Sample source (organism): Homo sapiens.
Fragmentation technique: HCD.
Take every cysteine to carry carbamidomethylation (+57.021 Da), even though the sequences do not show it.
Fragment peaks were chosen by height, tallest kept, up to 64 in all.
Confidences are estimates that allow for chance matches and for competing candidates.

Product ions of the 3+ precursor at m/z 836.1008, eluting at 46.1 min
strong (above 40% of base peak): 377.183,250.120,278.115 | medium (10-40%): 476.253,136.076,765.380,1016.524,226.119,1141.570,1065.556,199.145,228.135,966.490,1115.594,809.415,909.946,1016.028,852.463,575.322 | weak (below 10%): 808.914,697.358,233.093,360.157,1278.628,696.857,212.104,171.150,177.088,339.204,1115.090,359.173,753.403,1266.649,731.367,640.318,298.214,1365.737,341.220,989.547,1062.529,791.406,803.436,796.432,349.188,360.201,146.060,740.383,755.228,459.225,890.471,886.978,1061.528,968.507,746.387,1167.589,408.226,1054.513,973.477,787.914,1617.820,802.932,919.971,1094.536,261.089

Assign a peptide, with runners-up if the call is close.
NYVVVLSDGPALHPAHAPQISYTG
How sure: near certain

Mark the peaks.
177.088 is y(2), 765.380 is y(7), 973.477 is y(9), 1141.570 is y(11), 1278.628 is y(12), 808.914 is y(16) 2+, 909.946 is y(18) 2+, 966.490 is y(19) 2+, 1016.028 is y(20) 2+, 1065.556 is y(21) 2+, 1115.090 is y(22) 2+, 278.115 is b(2), 377.183 is b(3), 476.253 is b(4), 575.322 is b(5), 890.471 is b(8), 261.089 is b(2)-NH3, 359.173 is b(3)-H2O, 360.157 is b(3)-NH3, 459.225 is b(4)-NH3, 250.120 is a(2), 349.188 is a(3), 171.150 is internal VV-CO, 199.145 is internal VV, 226.119 is internal PQ, 298.214 is internal VVV, 339.204 is internal PQI, 136.076 is imm(Y), 809.415 is y(16) 2+ iso1, 1016.524 is y(20) 2+ iso1, 1115.594 is y(22) 2+ iso1

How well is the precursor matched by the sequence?
m/z (calc) = 836.0957; error = +6.1 ppm.

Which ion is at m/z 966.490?
That's y(19) 2+ at m/z 966.490, in other words the last 19 residues (LSDGPALHPAHAPQISYTG), charge 2+.

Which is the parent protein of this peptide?
Cytoplasmic protein NCK2 (NCK2, O43639), residues 250 to 273.